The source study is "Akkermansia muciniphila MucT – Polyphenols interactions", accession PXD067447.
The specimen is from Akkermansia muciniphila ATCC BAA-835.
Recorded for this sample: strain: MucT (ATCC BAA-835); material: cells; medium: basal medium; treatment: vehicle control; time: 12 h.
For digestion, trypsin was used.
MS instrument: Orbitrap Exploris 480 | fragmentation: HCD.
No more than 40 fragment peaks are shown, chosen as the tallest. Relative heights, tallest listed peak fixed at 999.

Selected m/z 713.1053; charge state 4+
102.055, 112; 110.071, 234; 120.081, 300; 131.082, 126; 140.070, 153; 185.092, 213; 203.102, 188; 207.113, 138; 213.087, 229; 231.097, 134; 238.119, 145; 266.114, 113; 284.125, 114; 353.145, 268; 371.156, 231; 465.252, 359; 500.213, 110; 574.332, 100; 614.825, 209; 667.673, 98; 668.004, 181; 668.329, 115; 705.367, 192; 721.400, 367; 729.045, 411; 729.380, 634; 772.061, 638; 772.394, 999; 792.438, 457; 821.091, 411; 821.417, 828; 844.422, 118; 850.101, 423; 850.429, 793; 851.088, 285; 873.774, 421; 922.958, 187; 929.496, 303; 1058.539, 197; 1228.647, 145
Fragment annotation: a1 (102.06); imm(H) (110.07); imm(F) (120.08); int PS (185.09); a2 (203.10); b2-H2O (213.09); b2 (231.10); b3-H2O (284.13); b4-H2O (371.16); y8(2+) (465.25); y5 (574.33); y11(2+) (614.83); y18(3+) (667.67); y18(3+) 13C (668.00); y19(3+) (705.37); y6 (721.40); y20(3+) (729.05); y20(3+) 13C (729.38); y21(3+) (772.06); y21(3+) 13C (772.39); y7 (792.44); y22(3+) (821.09); y23(3+) (850.10); y23(3+) 13C (850.43); y24(3+) (873.77); y17(2+) (922.96); y8 (929.50); y9 (1058.54); y11 (1228.65)
Sequence: ETASFEALRPSSDMVGLEHAFNLATR [0.99]
Modified residues: none | Formula: C123H193N35O41S | Precursor error: +3.8 ppm | Intensity explained: 79% | Bonds covered: 14 of 25 | Source protein: 30S ribosomal protein S1 (Amuc_0247, B2UME1) | Protein positions: 526-551 | Precursor neutral mass: 2848.392 Da | Order not fixed by the main ion series: E1-T2, P10-V15, G16-L17, N22-R26